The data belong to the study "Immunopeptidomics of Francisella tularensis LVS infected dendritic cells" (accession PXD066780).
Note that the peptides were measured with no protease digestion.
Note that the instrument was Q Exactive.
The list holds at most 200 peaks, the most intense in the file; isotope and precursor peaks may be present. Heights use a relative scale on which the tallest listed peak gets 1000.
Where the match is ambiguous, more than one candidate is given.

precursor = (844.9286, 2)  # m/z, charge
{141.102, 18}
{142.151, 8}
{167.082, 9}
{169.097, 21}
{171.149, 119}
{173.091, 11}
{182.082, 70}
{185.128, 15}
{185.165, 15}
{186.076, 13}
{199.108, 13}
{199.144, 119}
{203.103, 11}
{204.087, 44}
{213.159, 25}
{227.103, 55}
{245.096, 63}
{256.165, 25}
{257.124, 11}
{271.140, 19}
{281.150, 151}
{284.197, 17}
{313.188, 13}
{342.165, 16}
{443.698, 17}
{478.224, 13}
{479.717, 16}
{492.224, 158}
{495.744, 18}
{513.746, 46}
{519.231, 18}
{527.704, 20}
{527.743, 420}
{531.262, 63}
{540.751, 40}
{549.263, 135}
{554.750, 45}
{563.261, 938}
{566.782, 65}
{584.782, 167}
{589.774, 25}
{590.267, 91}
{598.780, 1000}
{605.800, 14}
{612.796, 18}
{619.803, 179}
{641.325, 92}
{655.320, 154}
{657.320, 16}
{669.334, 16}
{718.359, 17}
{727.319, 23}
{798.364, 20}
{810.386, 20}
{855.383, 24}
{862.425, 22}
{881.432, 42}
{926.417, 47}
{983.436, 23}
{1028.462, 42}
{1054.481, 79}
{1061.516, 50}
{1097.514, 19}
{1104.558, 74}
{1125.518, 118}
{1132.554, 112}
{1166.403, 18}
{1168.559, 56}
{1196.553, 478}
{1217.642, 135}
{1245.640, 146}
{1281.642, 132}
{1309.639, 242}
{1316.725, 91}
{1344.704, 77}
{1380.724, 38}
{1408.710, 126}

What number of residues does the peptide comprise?
A total of 15 residues.

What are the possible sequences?
APM(+15.99)YYRGAQAAIVVY (99%)

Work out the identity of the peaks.
182.082 y1 +Y
281.150 y2 +V
169.097 b2 +AP
798.364 b6
855.383 b7 +G
926.417 b8 +A
1054.481 b9 +Q
527.743 b9++
1125.518 b10 +A
563.261 b10++
1196.553 b11 +A
598.780 b11++
1309.639 b12 +I
655.320 b12++
1408.710 b13 +V
862.425 b8-CH4SO
519.231 b9-NH3++
1061.516 b10-CH4SO
554.750 b10-NH3++
1132.554 b11-CH4SO
589.774 b11-H2O++
590.267 b11-NH3++
1245.640 b12-CH4SO
1344.704 b13-CH4SO
141.102 a2
1097.514 a10
1168.559 a11
1281.642 a12
171.149 VV-CO internal
185.128 AI internal
185.165 IV-CO internal
199.144 VV internal
213.159 IV internal
245.096 PM(+15.99) internal
256.165 AAI internal
257.124 GAQ internal
271.140 AQA internal
284.197 AIV internal
727.319 PM(+15.99)YYR internal

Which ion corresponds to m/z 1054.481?
It is b9 at m/z 1054.481: the first 9 residues (APMYYRGAQ), charge 1+.

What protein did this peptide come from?
Ras-related protein Rab-5A (Rab5a, Q9CQD1, Mus musculus), residues 86 to 100 (shared; other genes: 2).